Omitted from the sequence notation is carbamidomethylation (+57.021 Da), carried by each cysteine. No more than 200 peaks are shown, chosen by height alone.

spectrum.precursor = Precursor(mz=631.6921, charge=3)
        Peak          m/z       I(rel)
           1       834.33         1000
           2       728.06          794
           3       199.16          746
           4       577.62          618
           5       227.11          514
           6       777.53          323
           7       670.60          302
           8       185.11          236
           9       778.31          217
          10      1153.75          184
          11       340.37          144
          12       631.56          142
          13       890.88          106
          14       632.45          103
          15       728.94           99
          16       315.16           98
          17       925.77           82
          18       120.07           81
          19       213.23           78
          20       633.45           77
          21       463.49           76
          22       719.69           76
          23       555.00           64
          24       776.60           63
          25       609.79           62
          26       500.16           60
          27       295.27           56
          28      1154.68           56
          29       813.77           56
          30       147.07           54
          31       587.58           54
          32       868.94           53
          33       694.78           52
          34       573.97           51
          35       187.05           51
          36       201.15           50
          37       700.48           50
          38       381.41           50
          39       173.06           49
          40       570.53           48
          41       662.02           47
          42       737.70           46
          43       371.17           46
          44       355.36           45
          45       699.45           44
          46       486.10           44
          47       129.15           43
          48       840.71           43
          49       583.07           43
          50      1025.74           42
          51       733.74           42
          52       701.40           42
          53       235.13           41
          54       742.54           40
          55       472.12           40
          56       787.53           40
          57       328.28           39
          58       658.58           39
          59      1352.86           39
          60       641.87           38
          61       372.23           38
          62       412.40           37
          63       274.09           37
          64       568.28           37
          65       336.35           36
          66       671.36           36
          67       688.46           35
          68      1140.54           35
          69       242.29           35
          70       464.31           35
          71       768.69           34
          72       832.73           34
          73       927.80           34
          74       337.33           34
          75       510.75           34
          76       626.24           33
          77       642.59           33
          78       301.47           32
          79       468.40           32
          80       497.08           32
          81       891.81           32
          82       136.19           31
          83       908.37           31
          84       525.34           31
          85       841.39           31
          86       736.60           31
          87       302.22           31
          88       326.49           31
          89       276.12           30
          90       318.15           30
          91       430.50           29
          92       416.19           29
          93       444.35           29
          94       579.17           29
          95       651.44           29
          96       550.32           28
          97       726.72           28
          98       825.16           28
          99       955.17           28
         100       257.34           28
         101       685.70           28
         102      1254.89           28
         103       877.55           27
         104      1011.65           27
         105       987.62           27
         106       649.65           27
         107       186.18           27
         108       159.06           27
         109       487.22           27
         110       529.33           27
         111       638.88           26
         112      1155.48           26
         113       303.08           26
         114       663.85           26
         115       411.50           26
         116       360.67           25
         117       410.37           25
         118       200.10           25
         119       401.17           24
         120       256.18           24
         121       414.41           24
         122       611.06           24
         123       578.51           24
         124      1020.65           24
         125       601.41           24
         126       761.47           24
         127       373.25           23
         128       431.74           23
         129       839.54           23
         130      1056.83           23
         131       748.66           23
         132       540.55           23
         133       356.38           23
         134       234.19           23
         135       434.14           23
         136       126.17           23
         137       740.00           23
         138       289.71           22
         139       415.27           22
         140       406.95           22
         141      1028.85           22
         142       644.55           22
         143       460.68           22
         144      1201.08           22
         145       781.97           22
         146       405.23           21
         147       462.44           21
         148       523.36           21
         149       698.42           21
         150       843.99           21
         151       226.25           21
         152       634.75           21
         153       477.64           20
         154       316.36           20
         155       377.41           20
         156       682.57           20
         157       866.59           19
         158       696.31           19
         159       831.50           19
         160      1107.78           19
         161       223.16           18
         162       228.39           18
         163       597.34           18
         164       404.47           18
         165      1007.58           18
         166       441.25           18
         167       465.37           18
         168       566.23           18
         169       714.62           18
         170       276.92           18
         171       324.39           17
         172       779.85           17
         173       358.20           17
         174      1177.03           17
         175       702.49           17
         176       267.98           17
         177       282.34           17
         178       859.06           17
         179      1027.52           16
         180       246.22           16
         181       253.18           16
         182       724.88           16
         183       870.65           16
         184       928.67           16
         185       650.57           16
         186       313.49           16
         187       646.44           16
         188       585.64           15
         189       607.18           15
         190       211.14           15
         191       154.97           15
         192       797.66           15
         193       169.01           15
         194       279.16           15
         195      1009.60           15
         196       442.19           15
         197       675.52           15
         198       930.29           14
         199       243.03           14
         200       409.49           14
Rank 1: IILVDGEPMGAINRVPAK, firm
Elemental formula: C84H145N23O24S; Calculated monoisotopic mass: 1892.0554 Da; Precursor mass error: -0.5 ppm; Backbone bonds with an ion: 10 of 17; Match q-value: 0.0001; Protein's organism: Methylorubrum extorquens; Neutral mass: 1892.054 Da; Order taken from the database: G6-E7, P8-M9, G10-N13, P16-K18
Assigned peaks:
- 199.16: a2
- 227.11: b2
- 315.16: y3
- 340.37: b3
- 414.41: y4
- 570.53: y5
- 577.62: y11^2+
- 670.60: y13^2+
- 728.06: y14^2+
- 777.53: y15^2+
- 834.33: y16^2+
- 890.88: y17^2+
- 925.77: y9
- 1153.75: y11
- 1154.68: y11 isotope

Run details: The sample analysed here came from Methylorubrum extorquens PA1. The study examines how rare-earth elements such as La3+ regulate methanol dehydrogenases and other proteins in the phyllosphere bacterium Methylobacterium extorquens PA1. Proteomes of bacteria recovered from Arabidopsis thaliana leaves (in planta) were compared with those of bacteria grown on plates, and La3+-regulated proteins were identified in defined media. Conditions of this sample: strain: PA1; material: bacterial cells. Enzyme: trypsin. Instrument and fragmentation method: Orbitrap Fusion, HCD. The fragment scans are low resolution (about ±0.5 m/z).